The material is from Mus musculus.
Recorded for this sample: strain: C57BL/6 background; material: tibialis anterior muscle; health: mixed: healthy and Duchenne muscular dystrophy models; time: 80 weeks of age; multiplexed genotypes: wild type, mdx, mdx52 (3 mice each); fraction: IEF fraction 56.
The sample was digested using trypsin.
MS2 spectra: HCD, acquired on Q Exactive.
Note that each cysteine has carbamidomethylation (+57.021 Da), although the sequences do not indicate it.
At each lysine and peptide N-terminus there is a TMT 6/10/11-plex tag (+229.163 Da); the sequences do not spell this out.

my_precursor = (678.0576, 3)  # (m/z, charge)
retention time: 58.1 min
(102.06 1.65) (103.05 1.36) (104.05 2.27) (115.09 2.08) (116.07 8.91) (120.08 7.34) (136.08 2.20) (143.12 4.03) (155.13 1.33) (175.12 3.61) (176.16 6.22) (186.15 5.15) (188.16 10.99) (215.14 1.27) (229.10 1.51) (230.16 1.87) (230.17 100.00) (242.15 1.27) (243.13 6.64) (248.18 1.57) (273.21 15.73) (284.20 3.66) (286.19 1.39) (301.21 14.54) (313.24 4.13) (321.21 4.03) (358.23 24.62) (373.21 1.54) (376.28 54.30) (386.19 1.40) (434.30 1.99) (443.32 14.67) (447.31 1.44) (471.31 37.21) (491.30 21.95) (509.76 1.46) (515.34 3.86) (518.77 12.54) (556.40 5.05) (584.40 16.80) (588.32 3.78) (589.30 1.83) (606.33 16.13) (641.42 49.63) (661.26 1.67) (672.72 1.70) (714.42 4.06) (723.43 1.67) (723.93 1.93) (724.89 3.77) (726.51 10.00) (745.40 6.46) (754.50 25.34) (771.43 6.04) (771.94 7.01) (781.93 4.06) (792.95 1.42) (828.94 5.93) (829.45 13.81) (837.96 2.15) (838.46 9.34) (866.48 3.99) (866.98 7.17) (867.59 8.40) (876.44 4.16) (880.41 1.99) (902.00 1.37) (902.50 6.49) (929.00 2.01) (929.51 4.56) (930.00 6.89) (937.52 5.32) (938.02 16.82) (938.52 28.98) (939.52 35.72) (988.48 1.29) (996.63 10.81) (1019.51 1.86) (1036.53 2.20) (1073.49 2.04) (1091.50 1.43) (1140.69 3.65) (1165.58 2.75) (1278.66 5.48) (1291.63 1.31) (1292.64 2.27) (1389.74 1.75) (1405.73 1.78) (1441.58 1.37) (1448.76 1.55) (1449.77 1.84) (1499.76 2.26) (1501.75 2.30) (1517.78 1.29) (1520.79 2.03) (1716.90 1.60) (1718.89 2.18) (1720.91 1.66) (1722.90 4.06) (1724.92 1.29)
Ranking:
  AGLLGLLEEMRDEK (75%)
  AGLLGLLEEMREDK (25%)
Observed mass: 2031.151 Da
Marked peaks (top candidate): y1 +K at 376.28; y6 at 1036.53; y6^2+ at 518.77; y7 +E at 1165.58; y8 +L at 1278.66; y10 +GL at 1448.76; y10^2+ at 724.89; y13^2+ +GLL at 866.48; b1 +A at 301.21; b2 +G at 358.23; b3 +L at 471.31; b4 +L at 584.40; b5 +G at 641.42; b6 +L at 754.50; b7 +L at 867.59; b8 +E at 996.63; b13^2+ at 828.94; y6-17 at 1019.51; y6-18^2+ at 509.76; a1 at 273.21; a3 at 443.32; a4 at 556.40; a6 at 726.51; internal LE-28 at 215.14; internal LE at 243.13; internal GLL at 284.20; imm(E) at 102.06; imm(M) at 104.05; tag ion at 230.17; y13^2+ isotope at 866.98; y10 isotope at 1449.77